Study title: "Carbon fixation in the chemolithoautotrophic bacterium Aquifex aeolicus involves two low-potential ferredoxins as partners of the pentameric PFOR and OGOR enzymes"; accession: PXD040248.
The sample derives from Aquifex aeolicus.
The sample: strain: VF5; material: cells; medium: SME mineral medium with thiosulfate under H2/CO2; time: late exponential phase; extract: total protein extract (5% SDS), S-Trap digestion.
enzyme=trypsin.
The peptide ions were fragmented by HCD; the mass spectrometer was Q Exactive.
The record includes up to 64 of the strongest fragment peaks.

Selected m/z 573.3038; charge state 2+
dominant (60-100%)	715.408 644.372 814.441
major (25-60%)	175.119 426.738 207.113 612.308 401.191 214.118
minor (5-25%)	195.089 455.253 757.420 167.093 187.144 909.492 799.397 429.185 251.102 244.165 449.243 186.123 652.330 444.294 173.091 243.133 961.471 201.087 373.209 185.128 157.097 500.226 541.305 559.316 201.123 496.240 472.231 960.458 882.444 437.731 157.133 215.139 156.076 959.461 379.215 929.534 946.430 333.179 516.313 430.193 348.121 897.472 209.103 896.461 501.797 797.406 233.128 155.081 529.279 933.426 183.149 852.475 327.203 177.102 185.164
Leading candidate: IAM(ox)GPTDGLVR
Confidence in the match: 99%
Modified residues: oxidation on M3 | Elemental formula: C48H84N14O16S | Theoretical neutral mass: 1144.5910 Da | Explained intensity: 22% | Cleavages seen: 6 of 10 | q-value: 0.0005 | Precursor neutral mass: 1144.593 Da | Termini: one end was not made by the enzyme
Fragment annotation:
  157.133 a2
  175.119 y1
  185.128 b2
  379.215 y7++
  444.294 y4
  472.231 y9-H2O++
  541.305 y5-H2O
  559.316 y5
  757.420 y7
  797.406 y8-NH3
  814.441 y8
  897.472 y9-CH4SO
  961.471 y9